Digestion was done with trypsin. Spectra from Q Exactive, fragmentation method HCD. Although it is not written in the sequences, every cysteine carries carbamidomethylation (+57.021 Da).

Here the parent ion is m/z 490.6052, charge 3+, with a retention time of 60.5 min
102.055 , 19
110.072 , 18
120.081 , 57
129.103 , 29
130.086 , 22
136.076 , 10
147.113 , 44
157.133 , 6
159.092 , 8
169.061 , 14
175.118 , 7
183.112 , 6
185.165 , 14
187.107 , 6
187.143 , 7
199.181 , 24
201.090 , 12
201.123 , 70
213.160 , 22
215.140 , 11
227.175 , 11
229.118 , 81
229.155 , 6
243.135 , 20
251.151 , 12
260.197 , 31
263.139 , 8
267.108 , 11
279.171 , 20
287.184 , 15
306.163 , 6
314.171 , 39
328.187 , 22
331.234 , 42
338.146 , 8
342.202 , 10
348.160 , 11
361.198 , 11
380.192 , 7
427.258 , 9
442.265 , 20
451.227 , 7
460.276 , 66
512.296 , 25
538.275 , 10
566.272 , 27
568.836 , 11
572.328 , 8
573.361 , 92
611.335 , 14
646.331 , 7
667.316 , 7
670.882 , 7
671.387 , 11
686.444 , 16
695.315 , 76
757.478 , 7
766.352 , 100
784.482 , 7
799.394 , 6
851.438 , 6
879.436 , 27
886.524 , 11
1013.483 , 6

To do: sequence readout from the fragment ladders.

For the precursor at m/z 490.6052 in charge state 3+, the neutral mass is 1468.794 Da.

y-ion ladder, read starting at the C-terminus, from H2O plus a proton (19.018):
y1 147.113: +128.095 = K
y2 260.197: +113.084 = L/I
y3 331.234: +71.037 = A
y4 460.276: +129.042 = E
y5 573.361: +113.085 = L/I
y6 686.444: +113.083 = L/I
y7 757.478: +71.034 = A
y8 886.524: +129.046 = E
From the last y ion to the whole peptide (MH+): 583.28 = a gap, left open

Together the steps give [583.28]EALLEALK, with each open stretch written as its mass. Read L as L or I.

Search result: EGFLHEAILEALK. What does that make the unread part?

583.28 Da is EGFLH, whose residues add up to 583.275.
Peptide mass: 1468.793 Da (calculated).

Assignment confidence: very strong
Peak identities: 766.352 = b7-H2O | 573.361 = y5 | 695.315 = b6-H2O | 460.276 = y4 | 120.081 = immonium F | 147.113 = y1 | 331.234 = y3 | 314.171 = internal-EAI | 260.197 = y2 | 129.103 = y1-H2O | 879.436 = b8-H2O | 566.272 = b5-H2O | 512.296 = y9++ | 199.181 = internal-IL-CO | 130.086 = y1-NH3 | 442.265 = y4-H2O | 243.135 = internal-LE | 102.055 = a1 | 110.072 = immonium H | 686.444 = y6 | 287.184 = y5++ | 169.061 = b2-H2O | 251.151 = internal-LH | 568.836 = y10++ | 267.108 = internal-HE | 227.175 = internal-IL | 671.387 = y12++ isotope | 348.160 = b6-H2O++ | 886.524 = y8 | 215.140 = internal-LE-CO | 427.258 = internal-EAIL | 338.146 = internal-HEA | 670.882 = y12++ | 757.478 = y7 | 380.192 = internal-LHE | 451.227 = internal-LHEA